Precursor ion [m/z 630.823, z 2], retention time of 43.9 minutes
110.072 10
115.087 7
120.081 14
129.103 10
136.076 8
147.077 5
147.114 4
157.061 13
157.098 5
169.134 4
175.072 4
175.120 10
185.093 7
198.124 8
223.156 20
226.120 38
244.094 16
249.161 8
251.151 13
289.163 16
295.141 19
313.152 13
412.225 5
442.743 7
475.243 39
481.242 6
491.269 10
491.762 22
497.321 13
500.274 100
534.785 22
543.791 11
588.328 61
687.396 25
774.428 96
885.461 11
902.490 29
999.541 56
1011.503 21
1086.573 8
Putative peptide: SSSPQSVLWNR
Estimated confidence: 0.99
Competing matches: none in contention
Chemical formula: C54H85N17O18
Monoisotopic mass: 1259.6258 Da
Cleavages seen: 9 of 10
Protein: Phosphatidylinositol-3,5-bisphosphate 3-phosphatase MTMR14 (MTMR14, Q8NCE2)
Residues: 483-493
Taxon: Homo sapiens
Order taken from the database: none
Matched peaks: {"a2": 147.077, "b2-H2O": 157.061, "internal SP-CO": 157.098, "b2": 175.072, "y1": 175.120, "internal SP": 185.093, "internal PQ-CO": 198.124, "internal PQ": 226.120, "b3-H2O": 244.094, "y2": 289.163, "internal SPQ-H2O": 295.141, "internal SPQ": 313.152, "y7-H2O^2+": 442.743, "y3": 475.243, "y8-H2O^2+": 491.269, "y8-NH3^2+": 491.762, "y8^2+": 500.274, "y9-H2O^2+": 534.785, "y9^2+": 543.791, "y4": 588.328, "y5": 687.396, "y6": 774.428, "y7-NH3": 885.461, "y7": 902.490, "y8": 999.541, "y9": 1086.573}

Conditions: The sample under study is from Homo sapiens. Peptide fragmentation: HCD.